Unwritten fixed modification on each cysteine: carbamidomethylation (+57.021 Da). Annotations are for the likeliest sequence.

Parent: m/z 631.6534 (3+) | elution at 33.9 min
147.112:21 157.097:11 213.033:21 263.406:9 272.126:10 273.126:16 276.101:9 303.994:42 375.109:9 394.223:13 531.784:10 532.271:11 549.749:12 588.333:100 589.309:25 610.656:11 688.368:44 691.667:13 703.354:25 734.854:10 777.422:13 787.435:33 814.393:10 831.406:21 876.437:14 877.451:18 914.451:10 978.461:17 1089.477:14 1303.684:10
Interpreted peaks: 147.112 is y_1 | 588.333 is y_6 | 703.354 is y_7 | 831.406 is y_8 | 978.461 is y_9 | 589.309 is b_5 | 688.368 is b_6 | 787.435 is b_7 | 394.223 is b_7++ | 814.393 is y_8-NH3 | 914.451 is y_9-CH4SO | 1089.477 is y_10-NH3 | 157.097 is internal-GV | 276.101 is internal-QM[Oxidation]
Proposed sequence: KLEAM[Oxidation]VVQM[Oxidation]QDPSTGVK (almost certain)
Formula: C79H137N21O28S2
Theoretical neutral mass: 1891.9383 Da
Error: +0.0 ppm
Backbone bonds with an ion: 8 of 16
Protein's organism: Danio rerio
Observed mass: 1891.938 Da

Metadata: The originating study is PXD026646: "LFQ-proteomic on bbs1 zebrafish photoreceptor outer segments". Source organism: Danio rerio. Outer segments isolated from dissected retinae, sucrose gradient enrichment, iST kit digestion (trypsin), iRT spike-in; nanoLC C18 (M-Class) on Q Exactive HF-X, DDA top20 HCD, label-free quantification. Sample details: material: photoreceptor outer segments (retina); genotype: bbs1 knockout; time: adult, 5 months; extract: sucrose gradient enriched outer segments. Digested with trypsin. MS/MS fragmentation: HCD.